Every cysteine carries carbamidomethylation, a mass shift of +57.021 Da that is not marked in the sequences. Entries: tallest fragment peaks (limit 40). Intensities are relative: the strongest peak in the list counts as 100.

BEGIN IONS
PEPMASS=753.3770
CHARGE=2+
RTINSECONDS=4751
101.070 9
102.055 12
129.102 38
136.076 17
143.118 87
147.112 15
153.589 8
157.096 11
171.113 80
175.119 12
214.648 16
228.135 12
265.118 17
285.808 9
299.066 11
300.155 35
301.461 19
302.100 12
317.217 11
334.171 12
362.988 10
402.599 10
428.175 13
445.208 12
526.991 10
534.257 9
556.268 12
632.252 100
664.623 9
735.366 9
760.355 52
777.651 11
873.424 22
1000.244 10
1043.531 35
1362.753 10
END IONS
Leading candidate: AVEYGLIKPSQDGE, probability 0.90
Calculated monoisotopic mass: 1504.7409 Da
Share of listed intensity explained: 62%
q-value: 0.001
Precursor neutral mass: 1504.739 Da
Peak labels: 101.070 = immonium Q, 102.055 = immonium E, 136.076 = immonium Y, 143.118 = a2, 171.113 = b2, 300.155 = b3, 302.100 = y3-H2O, 428.175 = internal-PSQD, 445.208 = b4-H2O, 632.252 = y6, 760.355 = y7, 873.424 = y8, 1043.531 = y10

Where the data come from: Taxonomy: Sus scrofa domesticus. Peptides were generated by digestion with trypsin. Instrument used: Q Exactive HF. Fragmentation used: HCD.